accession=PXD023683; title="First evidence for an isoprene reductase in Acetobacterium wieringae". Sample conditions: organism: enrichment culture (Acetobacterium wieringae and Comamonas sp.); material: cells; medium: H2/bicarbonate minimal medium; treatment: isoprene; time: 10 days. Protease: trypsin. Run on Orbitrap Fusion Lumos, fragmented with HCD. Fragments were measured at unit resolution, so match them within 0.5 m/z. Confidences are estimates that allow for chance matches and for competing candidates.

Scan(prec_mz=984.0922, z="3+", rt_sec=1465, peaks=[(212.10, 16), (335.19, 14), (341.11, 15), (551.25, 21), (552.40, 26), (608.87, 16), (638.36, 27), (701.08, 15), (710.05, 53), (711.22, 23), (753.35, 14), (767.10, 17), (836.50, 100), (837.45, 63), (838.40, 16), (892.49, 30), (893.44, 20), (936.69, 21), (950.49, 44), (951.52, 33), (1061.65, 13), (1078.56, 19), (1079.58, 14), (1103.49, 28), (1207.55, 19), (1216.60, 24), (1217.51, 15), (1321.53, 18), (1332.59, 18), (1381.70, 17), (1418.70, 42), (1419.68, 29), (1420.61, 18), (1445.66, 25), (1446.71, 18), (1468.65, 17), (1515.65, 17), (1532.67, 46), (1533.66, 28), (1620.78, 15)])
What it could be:
- M[+15.9949]DEQTRDPNLNDSPNEQNPTSSESTK - 99%
Mods: oxidation on M1; Theoretical neutral mass: 2949.2530 Da; Error: +0.6 ppm; Matched intensity: 83%; Bonds covered: 14 of 25; Order not fixed by the main ion series: M1-D7, P8-N9, P19-T20, S22-E23, S24-K26
Assigned peaks: y8+ 836.50 | y8+ 13C 837.45 | y13++ 710.05 | b13+ 1532.67 | y9+ 950.49 | y13+ 1418.70 | y9+ 13C 951.52 | b7+ 892.49 | y13+ 13C 1419.68 | b13+ 13C 1533.66 | b9+ 1103.49 | y6+ 638.36 | b9++ 552.40 | b12+ 1445.66 | b10+ 1216.60 | y5+ 551.25 | b7+ 13C 893.44 | y11+ 1207.55 | y10+ 1078.56 | b12+ 13C 1446.71 | y12+ 1321.53 | b13-NH3+ 1515.65 | b13++ 767.10 | b10++ 608.87 | y15+ 1620.78 | y13-H2O++ 701.08 | b10+ 13C 1217.51 | y14++ 753.35 | y10+ 13C 1079.58 | y3+ 335.19